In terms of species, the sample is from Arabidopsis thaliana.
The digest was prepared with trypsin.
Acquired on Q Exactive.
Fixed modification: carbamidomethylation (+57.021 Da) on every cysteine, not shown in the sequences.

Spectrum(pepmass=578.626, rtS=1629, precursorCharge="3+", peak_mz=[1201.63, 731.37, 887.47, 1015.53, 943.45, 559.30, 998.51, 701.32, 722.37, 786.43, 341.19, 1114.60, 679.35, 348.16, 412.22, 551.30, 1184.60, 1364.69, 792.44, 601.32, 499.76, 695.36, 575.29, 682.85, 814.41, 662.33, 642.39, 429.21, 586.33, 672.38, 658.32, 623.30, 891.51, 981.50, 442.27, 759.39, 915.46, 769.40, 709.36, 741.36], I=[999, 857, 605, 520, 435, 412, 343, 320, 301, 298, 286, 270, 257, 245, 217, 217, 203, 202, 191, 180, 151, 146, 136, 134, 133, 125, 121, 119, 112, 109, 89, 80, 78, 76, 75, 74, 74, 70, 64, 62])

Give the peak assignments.
y11 at 1201.63, y13²⁺ at 731.37, y8 at 887.47, y9 at 1015.53, y5 at 559.30, y9-NH3 at 998.51, b7-H2O at 701.32, y13-H2O²⁺ at 722.37, y7 at 786.43, y3 at 341.19, y10 at 1114.60, y11-NH3 at 1184.60, y12 at 1364.69, y11²⁺ at 601.32, y9-NH3²⁺ at 499.76, y12²⁺ at 682.85, y6 at 672.38, y7-NH3 at 769.40

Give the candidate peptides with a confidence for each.
1. SGQPYSVQTNIFAHGK (99%)

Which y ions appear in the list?
y3, y5, y6, y7, y8, y9, y10, y11, y12 and y13.

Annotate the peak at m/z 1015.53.
m/z 1015.53 corresponds to y9, i.e. the last 9 residues (QTNIFAHGK), charge 1+.

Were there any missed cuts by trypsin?
Zero missed sites.